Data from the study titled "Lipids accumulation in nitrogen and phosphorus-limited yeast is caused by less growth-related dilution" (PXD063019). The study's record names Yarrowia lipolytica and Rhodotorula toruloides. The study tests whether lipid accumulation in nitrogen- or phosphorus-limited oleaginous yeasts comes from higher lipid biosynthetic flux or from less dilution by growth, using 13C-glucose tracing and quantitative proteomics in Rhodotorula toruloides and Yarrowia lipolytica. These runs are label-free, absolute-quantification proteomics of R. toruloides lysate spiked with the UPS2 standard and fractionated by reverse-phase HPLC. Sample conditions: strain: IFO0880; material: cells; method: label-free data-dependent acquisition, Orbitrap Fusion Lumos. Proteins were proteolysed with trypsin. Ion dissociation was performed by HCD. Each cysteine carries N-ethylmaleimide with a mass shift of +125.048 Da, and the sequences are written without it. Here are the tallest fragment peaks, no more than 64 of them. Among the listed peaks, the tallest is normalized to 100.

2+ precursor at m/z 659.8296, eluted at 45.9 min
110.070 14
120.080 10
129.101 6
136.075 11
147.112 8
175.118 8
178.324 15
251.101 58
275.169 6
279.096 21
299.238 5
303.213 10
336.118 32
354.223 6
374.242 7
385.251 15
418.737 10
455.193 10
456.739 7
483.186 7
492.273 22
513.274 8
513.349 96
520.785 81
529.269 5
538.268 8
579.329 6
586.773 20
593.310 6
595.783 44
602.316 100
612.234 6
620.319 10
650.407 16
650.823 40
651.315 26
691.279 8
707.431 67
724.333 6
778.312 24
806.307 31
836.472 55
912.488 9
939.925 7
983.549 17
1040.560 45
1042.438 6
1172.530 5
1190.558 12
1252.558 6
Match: DYGFEGHPLRK
ID confidence: confident, 99%
Modified residues: none | Theoretical neutral mass: 1317.6466 Da | Error: -1.5 ppm | Matched intensity: 81% | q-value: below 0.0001 | Measured neutral mass: 1317.645 Da | Cleavage: one end was not made by the enzyme | Residues whose order the peaks leave open: P8-L9
Explained peaks: 110.07 is H immonium; 120.08 is F immonium; 129.10 is y(1)-H2O; 136.08 is Y immonium; 147.11 is y(1); 251.10 is a(2); 279.10 is b(2); 303.21 is y(2); 336.12 is b(3); 354.22 is y(6)^2; 418.74 is y(7)^2; 455.19 is a(4); 483.19 is b(4); 492.27 is y(8)^2; 513.35 is y(4); 520.79 is y(9)^2; 586.77 is b(10)^2; 593.31 is y(10)-H2O^2; 602.32 is y(10)^2; 612.23 is b(5); 650.41 is y(5); 650.82 is parent-H2O^2; 651.32 is parent-NH3^2; 707.43 is y(6); 778.31 is a(7); 806.31 is b(7); 836.47 is y(7); 983.55 is y(8); 1040.56 is y(9)